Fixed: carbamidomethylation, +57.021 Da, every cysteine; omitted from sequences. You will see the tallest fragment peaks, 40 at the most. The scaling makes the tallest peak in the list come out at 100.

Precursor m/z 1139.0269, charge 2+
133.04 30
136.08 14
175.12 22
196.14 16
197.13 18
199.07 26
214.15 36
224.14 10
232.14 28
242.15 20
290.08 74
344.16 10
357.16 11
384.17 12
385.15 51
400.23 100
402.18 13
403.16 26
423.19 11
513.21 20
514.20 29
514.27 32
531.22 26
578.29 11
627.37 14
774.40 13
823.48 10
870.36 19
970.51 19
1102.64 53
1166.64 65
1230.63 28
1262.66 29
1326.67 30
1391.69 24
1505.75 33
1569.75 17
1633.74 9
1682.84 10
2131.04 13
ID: QICEINECPVM(+15.99)LM(+15.99)LNPAGR
Confidence: 0.99
Modifications: oxidation on M11 and oxidation on M13 | Chemical formula: C93H157N27O31S4 | Precursor mass error: -1.3 ppm | Intensity explained: 75% | Bond coverage: 10 of 18 | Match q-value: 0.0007 | Taxon: Spodoptera frugiperda | Order not fixed by the main ion series: Q1-I2, N6-C8, P9-L12, M13-L14, P16-A17
Peak assignments:
m/z 133.04: immonium C(cam)
m/z 175.12: y1
m/z 197.13: int PV
m/z 214.15: a2
m/z 224.14: b2-H2O
m/z 232.14: y2
m/z 242.15: b2
m/z 290.08: int CE
m/z 344.16: int PVM(+15.99)
m/z 384.17: b3-H2O
m/z 385.15: b3-NH3
m/z 400.23: y4
m/z 402.18: b3
m/z 403.16: int ICE
m/z 513.21: b4-H2O
m/z 514.20: b4-NH3
m/z 514.27: y5
m/z 531.22: b4
m/z 774.40: y7
m/z 823.48: y8-CH4SO
m/z 870.36: b7-NH3
m/z 970.51: y9-CH4SO
m/z 1166.64: y11-CH4SO
m/z 1230.63: y11
m/z 1326.67: y12-CH4SO
m/z 1569.75: y14-CH4SO
m/z 1633.74: y14
m/z 1682.84: y15-CH4SO

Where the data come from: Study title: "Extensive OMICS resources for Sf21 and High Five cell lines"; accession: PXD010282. Species in the dataset: Spodoptera frugiperda and Trichoplusia ni. Conditions of this sample: strain: Sf21; material: cells; extract: tryptic peptides, high pH reversed-phase prefractionated; method: MaxQuant Andromeda peak list, HCD FTMS. Digestion was done with trypsin. These are deconvoluted peaks, so an ion of higher charge, the precursor included, can appear at its 1+ m/z.